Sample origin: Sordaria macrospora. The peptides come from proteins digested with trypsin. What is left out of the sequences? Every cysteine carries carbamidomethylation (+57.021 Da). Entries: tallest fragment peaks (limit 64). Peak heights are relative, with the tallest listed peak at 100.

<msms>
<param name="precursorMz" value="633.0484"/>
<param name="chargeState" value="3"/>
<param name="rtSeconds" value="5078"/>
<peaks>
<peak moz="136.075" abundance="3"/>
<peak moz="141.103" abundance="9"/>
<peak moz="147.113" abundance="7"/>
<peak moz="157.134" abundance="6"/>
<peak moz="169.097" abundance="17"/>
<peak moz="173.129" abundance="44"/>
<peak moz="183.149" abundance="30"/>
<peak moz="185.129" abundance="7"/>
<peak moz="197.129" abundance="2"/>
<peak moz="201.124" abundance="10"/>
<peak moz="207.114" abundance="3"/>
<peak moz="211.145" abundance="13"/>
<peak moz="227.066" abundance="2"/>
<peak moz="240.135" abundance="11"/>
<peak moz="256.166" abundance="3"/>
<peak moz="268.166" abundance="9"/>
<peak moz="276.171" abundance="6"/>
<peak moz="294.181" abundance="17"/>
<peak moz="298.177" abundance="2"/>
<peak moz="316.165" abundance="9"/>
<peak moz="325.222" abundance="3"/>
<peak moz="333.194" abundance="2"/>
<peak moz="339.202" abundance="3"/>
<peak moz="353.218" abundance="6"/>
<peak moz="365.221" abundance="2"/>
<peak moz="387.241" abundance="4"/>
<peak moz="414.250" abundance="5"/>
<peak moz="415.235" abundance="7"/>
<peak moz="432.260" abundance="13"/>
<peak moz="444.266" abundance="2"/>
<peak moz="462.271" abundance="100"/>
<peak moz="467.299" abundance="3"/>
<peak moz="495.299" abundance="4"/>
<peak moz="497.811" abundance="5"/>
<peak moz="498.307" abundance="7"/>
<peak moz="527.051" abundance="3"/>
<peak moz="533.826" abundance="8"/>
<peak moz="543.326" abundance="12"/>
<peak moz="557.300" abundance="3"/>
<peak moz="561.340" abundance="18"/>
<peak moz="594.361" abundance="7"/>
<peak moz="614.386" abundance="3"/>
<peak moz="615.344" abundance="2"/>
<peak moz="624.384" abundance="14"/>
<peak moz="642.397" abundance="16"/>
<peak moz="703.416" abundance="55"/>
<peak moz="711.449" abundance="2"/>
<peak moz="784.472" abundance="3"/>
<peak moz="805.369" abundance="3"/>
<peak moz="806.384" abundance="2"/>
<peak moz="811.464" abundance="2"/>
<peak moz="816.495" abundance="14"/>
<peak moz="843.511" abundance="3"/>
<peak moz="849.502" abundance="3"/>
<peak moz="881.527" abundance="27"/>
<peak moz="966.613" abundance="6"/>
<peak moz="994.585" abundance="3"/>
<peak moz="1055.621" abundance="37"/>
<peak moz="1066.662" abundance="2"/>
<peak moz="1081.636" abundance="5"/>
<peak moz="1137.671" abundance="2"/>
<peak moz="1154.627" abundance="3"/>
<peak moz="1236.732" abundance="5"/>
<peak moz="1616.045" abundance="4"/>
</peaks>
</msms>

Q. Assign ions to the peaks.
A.
internal-PA-CO: 141.103
y1: 147.113
internal-AL-CO: 157.134
internal-PA: 169.097
a2: 173.129
internal-LP-CO: 183.149
internal-AL: 185.129
internal-VP: 197.129
b2: 201.124
internal-LP: 211.145
internal-PAA: 240.135
internal-AAL: 256.166
internal-PLG: 268.166
y2-H2O: 276.171
y2: 294.181
b3: 298.177
internal-PAF: 316.165
internal-KVP: 325.222
internal-GFK: 333.194
internal-VPAA: 339.202
internal-PAAL: 353.218
y3: 365.221
internal-PLGF: 415.235
internal-GFKV: 432.260
y9++: 444.266
y4: 462.271
internal-PLGFK: 543.326
y5: 561.340
b6: 615.344
b13-H2O++: 624.384
internal-PLGFKV: 642.397
y7: 703.416
y8: 816.495
y11: 1055.621
b11: 1081.636
y12-NH3: 1137.671

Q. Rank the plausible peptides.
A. SLPLGFKVPAALAAVPAFK
Certainty: high